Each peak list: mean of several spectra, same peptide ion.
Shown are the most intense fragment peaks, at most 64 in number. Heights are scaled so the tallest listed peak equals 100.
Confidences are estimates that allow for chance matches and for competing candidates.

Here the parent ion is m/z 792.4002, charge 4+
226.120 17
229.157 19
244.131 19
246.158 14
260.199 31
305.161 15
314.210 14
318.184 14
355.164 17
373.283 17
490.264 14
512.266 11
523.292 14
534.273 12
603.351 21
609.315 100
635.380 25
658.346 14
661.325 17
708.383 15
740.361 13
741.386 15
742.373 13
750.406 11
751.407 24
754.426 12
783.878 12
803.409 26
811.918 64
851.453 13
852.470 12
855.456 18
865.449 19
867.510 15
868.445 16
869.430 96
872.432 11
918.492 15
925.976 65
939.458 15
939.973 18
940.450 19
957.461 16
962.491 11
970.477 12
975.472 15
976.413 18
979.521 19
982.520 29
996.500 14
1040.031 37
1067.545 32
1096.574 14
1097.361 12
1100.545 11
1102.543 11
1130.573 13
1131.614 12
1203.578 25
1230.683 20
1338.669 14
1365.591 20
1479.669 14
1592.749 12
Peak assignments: y2 +LK = 260.20, y3 +I = 373.28, y5 +FD = 635.38, y6 +D = 750.41, y7 +T = 851.45, y8 +Q = 979.52, y8++ = 490.26, y11 +PFD = 1338.67, y13++ +QR = 811.92, y14++ +D = 869.43, y15++ +L = 925.98, y16++ +L = 982.52, y17++ +D = 1040.03, y18++ +L = 1096.57, y20+++ +SE = 803.41, b3 +SLL = 314.21, b6 +TNE = 658.35, b9 +TSE = 975.47, b11 +LD = 1203.58, y8-NH3 = 962.49, y11-NH3++ = 661.33, b7-H2O = 741.39, b7-NH3 = 742.37, b9-H2O = 957.46, y7 isotope = 852.47
Best hit: SLLTNETSELDLLDQRPFDQTDFDILK
Match confidence: 0.99
Molecular formula: C139H220N34O50; Share of listed intensity explained: 47%; Bond coverage: 16 of 26; Source protein: Uncharacterized protein YheO (yheO, P64624); Organism: Escherichia coli

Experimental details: The origin of the sample is Escherichia coli. Which fragmentation method? HCD.